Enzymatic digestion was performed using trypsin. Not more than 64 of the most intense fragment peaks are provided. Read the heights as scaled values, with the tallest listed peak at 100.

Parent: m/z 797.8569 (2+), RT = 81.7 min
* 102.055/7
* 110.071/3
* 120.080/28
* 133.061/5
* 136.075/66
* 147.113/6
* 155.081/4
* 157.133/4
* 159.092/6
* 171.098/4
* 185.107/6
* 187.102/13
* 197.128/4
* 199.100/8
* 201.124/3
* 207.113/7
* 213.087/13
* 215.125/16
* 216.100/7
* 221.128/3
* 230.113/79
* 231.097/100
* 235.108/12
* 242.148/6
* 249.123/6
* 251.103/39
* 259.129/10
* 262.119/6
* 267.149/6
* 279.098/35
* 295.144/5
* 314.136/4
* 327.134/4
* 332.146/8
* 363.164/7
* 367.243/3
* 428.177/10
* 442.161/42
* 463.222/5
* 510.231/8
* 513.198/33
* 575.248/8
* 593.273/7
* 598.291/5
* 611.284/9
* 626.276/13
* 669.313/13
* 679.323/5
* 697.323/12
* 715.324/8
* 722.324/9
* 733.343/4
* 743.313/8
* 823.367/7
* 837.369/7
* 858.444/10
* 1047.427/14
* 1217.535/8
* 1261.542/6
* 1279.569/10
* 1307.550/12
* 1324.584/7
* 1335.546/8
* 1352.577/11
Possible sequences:
#1 DYYALQTFFNTDP [99%]
Mods: none | Theoretical neutral mass: 1593.6987 Da | Precursor error: +0.3 ppm | Bonds covered: 6 of 12 | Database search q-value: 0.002 | Termini: one end was not made by the enzyme
Peak assignments:
120.080  immonium F
136.075  immonium Y
207.113  internal YA-CO
213.087  y2-H2O
221.128  internal TF-CO
230.113  internal QT
231.097  y2
235.108  internal YA
242.148  internal LQ
249.123  internal TF
251.103  a2
262.119  internal FN
267.149  internal FF-CO
279.098  b2
295.144  internal FF
314.136  y3-H2O
327.134  internal YY
332.146  y3
363.164  internal FNT
428.177  y4-H2O
442.161  b3
510.231  internal TFFN
513.198  b4
575.248  y5-H2O
598.291  a5
626.276  b5
823.367  y7-H2O